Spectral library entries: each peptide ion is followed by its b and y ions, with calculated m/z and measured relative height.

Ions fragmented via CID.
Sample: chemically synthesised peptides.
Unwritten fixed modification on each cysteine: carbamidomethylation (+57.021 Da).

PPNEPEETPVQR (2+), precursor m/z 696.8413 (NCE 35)
<pre>
303.178=2 [y2+]
309.156=6 [b3+]
438.198=27 [b4+]
478.246=15 [y8++]
499.299=20 [y4+]
535.251=2 [b5+]
542.767=5 [y9++]
599.789=3 [y10++]
600.346=26 [y5+]
648.315=53 [y11++]
664.294=25 [b6+]
729.389=10 [y6+]
793.336=12 [b7+]
858.432=5 [y7+]
894.384=6 [b8+]
955.484=100 [y8+]
1084.527=12 [y9+]
1090.505=4 [b10+]
1198.570=7 [y10+]
1218.564=3 [b11+]
1295.623=4 [y11+]
</pre>

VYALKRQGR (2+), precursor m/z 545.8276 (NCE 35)
<pre>
175.119=32 [y1+]
232.140=8 [y2+]
263.139=63 [b2+]
288.181=13 [b5++]
334.176=56 [b3+]
360.199=39 [y3+]
379.243=16 [y6++]
414.762=50 [y7++]
430.261=5 [b7++]
447.260=8 [b4+]
458.772=18 [b8++]
496.293=56 [y8++]
516.300=100 [y4+]
575.355=6 [b5+]
644.395=15 [y5+]
731.456=23 [b6+]
757.479=13 [y6+]
828.516=11 [y7+]
859.515=6 [b7+]
916.536=40 [b8+]
991.580=3 [y8+]
</pre>

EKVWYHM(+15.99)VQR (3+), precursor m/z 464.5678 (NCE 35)
<pre>
343.674=11 [y5++]
422.211=33 [b6++]
425.205=33 [y6++]
518.245=78 [y7++]
549.281=11 [y4+]
567.779=100 [y8++]
</pre>

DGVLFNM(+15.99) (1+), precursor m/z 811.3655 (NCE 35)
<pre>
272.124=5 [b3+]
280.096=51 [y2+]
385.208=6 [b4+]
427.165=99 [y3+]
532.277=49 [b5+]
540.249=100 [y4+]
639.317=10 [y5+]
646.320=43 [b6+]
696.339=4 [y6+]
</pre>

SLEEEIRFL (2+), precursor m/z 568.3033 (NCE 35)
<pre>
201.123=20 [b2+]
279.170=57 [y2+]
330.166=14 [b3+]
429.222=19 [b7++]
435.271=84 [y3+]
459.209=27 [b4+]
468.245=33 [y7++]
502.756=28 [b8++]
524.787=3 [y8++]
548.355=44 [y4+]
588.251=16 [b5+]
677.398=30 [y5+]
701.335=29 [b6+]
806.441=47 [y6+]
857.436=100 [b7+]
935.483=57 [y7+]
1004.505=23 [b8+]
</pre>

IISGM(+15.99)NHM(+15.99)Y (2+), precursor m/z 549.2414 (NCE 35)
<pre>
182.081=2 [y1+]
227.175=19 [b2+]
314.207=3 [b3+]
329.117=3 [y2+]
436.157=18 [y7++]
458.704=11 [b8++]
466.175=1 [y3+]
492.699=9 [y8++]
518.264=26 [b5+]
580.218=3 [y4+]
727.254=2 [y5+]
769.366=1 [b7+]
784.275=8 [y6+]
871.307=100 [y7+]
916.402=2 [b8+]
984.391=2 [y8+]
</pre>

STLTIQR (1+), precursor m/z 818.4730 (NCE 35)
<pre>
302.171=8 [b3+]
303.178=34 [y2+]
403.219=100 [b4+]
416.262=39 [y3+]
516.303=34 [b5+]
517.309=53 [y4+]
630.393=53 [y5+]
644.361=16 [b6+]
731.441=21 [y6+]
</pre>

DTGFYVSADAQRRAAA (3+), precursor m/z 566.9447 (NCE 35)
<pre>
217.082=9 [b2+]
274.103=3 [b3+]
372.217=3 [y7++]
421.172=10 [b4+]
429.731=2 [y8++]
465.249=5 [y9++]
508.765=32 [y10++]
558.299=24 [y11++]
584.235=6 [b5+]
639.831=75 [y12++]
683.304=3 [b6+]
713.365=26 [y13++]
741.876=100 [y14++]
770.336=1 [b7+]
792.400=2 [y15++]
805.390=3 [b15++]
</pre>

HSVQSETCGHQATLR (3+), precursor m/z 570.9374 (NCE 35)
<pre>
225.098=17 [b2+]
288.203=3 [y2+]
324.167=3 [b3+]
363.206=8 [y6++]
389.251=6 [y3+]
391.717=6 [y7++]
452.225=6 [b4+]
460.288=17 [y4+]
471.732=11 [y8++]
522.256=28 [y9++]
539.257=11 [b5+]
562.233=14 [b10++]
588.346=25 [y5+]
626.262=11 [b11++]
630.294=17 [y11++]
661.781=6 [b12++]
668.300=8 [b6+]
694.323=19 [y12++]
712.305=6 [b13++]
725.405=8 [y6+]
743.857=81 [y13++]
769.348=8 [b7+]
782.427=14 [y7+]
787.373=100 [y14++]
942.457=6 [y8+]
986.400=6 [b9+]
1043.505=3 [y9+]
</pre>

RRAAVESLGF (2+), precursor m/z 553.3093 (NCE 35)
<pre>
166.086=5 [y1+]
223.108=15 [y2+]
277.680=8 [b5++]
313.210=6 [b2+]
336.192=3 [y3+]
342.201=100 [b6++]
384.247=2 [b3+]
385.717=27 [b7++]
423.224=2 [y4+]
442.259=41 [b8++]
455.284=5 [b4+]
470.770=50 [b9++]
683.395=5 [b6+]
770.427=2 [b7+]
793.409=1 [y8+]
883.511=3 [b8+]
940.532=3 [b9+]
949.510=4 [y9+]
</pre>

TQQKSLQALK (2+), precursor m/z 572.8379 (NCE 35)
<pre>
230.114=44 [b2+]
260.197=63 [y2+]
287.153=1 [b5++]
330.208=3 [y6++]
331.234=27 [y3+]
343.695=3 [b6++]
358.172=22 [b3+]
394.255=4 [y7++]
407.725=7 [b7++]
443.243=41 [b8++]
458.285=19 [y8++]
459.293=19 [y4+]
486.267=16 [b4+]
499.785=22 [b9++]
522.314=10 [y9++]
659.409=92 [y6+]
686.383=11 [b6+]
787.504=71 [y7+]
814.442=14 [b7+]
885.479=84 [b8+]
915.562=100 [y8+]
998.563=64 [b9+]
</pre>

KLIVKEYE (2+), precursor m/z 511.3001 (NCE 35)
<pre>
148.060=2 [y1+]
227.673=3 [b4++]
242.186=11 [b2+]
291.721=1 [b5++]
311.124=20 [y2+]
355.270=13 [b3+]
356.242=4 [b6++]
390.711=3 [y6++]
437.773=30 [b7++]
440.166=4 [y3+]
447.253=3 [y7++]
454.339=27 [b4+]
568.261=21 [y4+]
582.434=10 [b5+]
667.330=39 [y5+]
711.476=10 [b6+]
780.414=100 [y6+]
874.540=11 [b7+]
893.498=88 [y7+]
</pre>